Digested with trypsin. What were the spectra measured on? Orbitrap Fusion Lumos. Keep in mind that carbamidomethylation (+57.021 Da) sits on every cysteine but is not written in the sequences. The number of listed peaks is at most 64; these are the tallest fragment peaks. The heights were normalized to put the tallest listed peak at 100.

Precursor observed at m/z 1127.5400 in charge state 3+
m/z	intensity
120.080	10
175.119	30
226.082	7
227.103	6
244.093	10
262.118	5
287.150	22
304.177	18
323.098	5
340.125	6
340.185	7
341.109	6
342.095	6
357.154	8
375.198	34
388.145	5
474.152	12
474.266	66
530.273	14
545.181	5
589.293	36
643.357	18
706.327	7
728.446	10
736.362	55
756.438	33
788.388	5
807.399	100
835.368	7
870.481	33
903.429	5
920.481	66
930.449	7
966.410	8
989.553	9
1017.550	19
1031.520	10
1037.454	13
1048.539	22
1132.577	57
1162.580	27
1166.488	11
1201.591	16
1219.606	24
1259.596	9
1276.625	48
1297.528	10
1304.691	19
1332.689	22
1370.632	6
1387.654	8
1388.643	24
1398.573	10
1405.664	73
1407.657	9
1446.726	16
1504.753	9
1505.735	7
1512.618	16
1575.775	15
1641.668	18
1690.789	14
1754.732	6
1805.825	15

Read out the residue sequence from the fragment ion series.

The precursor, m/z 1127.5400 with charge state 3+, has neutral mass 3379.598 Da.

Stepping through the y ions from the C-terminus, beginning from water plus a proton (19.018):
y1 175.119: +156.101 = R
y3 375.198: +200.079 = possibly A + E (order not shown)
y4 474.266: +99.068 = V
y5 589.293: +115.027 = D
y6 736.362: +147.069 = F
y7 807.399: +71.037 = A
y8 920.481: +113.082 = L/I
y9 1048.539: +128.058 = Q
y10 1162.580: +114.041 = N
y11 1276.625: +114.045 = N
y12 1405.664: +129.039 = E
From the last y ion up to MH+: 1974.94 = a gap, not read here

b-ion series, N-terminus onward, starting at 1.007 (a proton):
b2 304.177: +303.170 = possibly F + R (order not shown)
b4 530.273: +226.096 = possibly E + P (order not shown)
b5 643.357: +113.084 = L/I
b6 756.438: +113.081 = L/I
b7 870.481: +114.043 = N
b8 1017.550: +147.069 = F
b9 1132.577: +115.027 = D
b10 1219.606: +87.029 = S
b11 1332.689: +113.083 = L/I
b12 1446.726: +114.037 = N
b13 1575.775: +129.049 = E
b14 1690.789: +115.014 = D
b15 1805.825: +115.036 = D

From b 1805.825, y 1405.664 and the neutral mass: 170.12 = possibly A + V, or G + L/I (order not shown)

Together the steps give [303.170][226.096]LLNFDSLNEDD[170.12]ENNQLAFDV[200.079]R, with each open stretch written as its mass. Mass does not tell L from I, so L stands for either.

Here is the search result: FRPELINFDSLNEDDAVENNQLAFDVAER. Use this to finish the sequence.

The gap of 303.170 is FR, calculated 303.170.
The gap of 226.096 is PE, calculated 226.095.
The gap of 170.12 is AV, calculated 170.106.
The gap of 200.079 is AE, calculated 200.080.
The whole peptide comes to 3379.596 Da, against 3379.598 measured.

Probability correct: 0.99
Annotation: 120.08 is imm. F, 175.12 is y1, 226.08 is internal NE-H2O, 227.10 is internal PE, 244.09 is internal NE, 262.12 is internal NF, 287.15 is b2-NH3, 304.18 is b2, 340.19 is internal PEL, 357.15 is internal NNQ, 375.20 is y3, 474.27 is y4, 530.27 is b4, 589.29 is y5, 643.36 is b5, 728.45 is a6, 736.36 is y6, 756.44 is b6, 788.39 is b13(2+), 807.40 is y7, 870.48 is b7, 920.48 is y8, 989.55 is a8, 1017.55 is b8, 1031.52 is y9-NH3, 1048.54 is y9, 1132.58 is b9, 1162.58 is y10, 1201.59 is b10-H2O, 1219.61 is b10, 1259.60 is y11-NH3, 1276.63 is y11, 1304.69 is a11, 1332.69 is b11, 1387.65 is y12-H2O, 1388.64 is y12-NH3, 1405.66 is y12, 1446.73 is b12, 1575.78 is b13, 1690.79 is b14, 1805.83 is b15
Looks chimeric with: GGSGELLENTMEAMENSMAQR (2+), giving 388.15 is b5, 706.33 is y6, 835.37 is y7, 966.41 is y8, 1037.45 is y9, 1166.49 is y10, 1297.53 is y11, 1398.57 is y12, 1512.62 is y13, 1641.67 is y14